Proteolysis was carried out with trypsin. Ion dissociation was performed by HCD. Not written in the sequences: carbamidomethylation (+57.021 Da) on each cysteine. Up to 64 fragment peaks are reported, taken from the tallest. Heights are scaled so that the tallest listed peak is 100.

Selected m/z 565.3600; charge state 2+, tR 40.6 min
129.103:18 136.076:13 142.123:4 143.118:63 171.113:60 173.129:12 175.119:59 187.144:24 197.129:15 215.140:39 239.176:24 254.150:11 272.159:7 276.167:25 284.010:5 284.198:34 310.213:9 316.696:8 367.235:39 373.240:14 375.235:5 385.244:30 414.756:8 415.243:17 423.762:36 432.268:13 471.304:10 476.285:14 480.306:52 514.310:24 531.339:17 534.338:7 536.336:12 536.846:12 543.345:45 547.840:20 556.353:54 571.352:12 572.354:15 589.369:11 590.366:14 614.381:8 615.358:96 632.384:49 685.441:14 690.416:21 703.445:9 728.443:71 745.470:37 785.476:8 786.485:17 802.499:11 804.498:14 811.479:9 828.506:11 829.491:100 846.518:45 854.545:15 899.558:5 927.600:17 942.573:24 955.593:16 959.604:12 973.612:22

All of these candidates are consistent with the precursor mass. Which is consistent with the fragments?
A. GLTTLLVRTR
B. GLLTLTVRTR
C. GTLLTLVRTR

B, sequence GLLTLTVRTR. Matched b and y ion counts: 11 for A, 18 for B and 11 for C.

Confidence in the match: 90%
Identified fragments: 143.118 (a2), 171.113 (b2), 175.119 (y1), 187.144 (int(LT-CO)), 197.129 (int(LT-H2O)), 215.140 (int(LT)), 276.167 (y2), 284.198 (b3), 316.696 (y5(2+)), 367.235 (b4-H2O), 373.240 (y6(2+)), 385.244 (b4), 414.756 (y7-H2O(2+)), 415.243 (y3-NH3), 423.762 (y7(2+)), 432.268 (y3), 471.304 (y8-H2O(2+)), 480.306 (y8(2+)), 514.310 (y4-NH3), 531.339 (y4), 536.846 (y9(2+)), 556.353 (precursor-H2O(2+)), 614.381 (y5-H2O), 615.358 (y5-NH3), 632.384 (y5), 728.443 (y6-NH3), 745.470 (y6), 828.506 (y7-H2O), 829.491 (y7-NH3), 846.518 (y7), 854.545 (b8), 927.600 (a9), 942.573 (y8-NH3), 955.593 (b9), 959.604 (y8)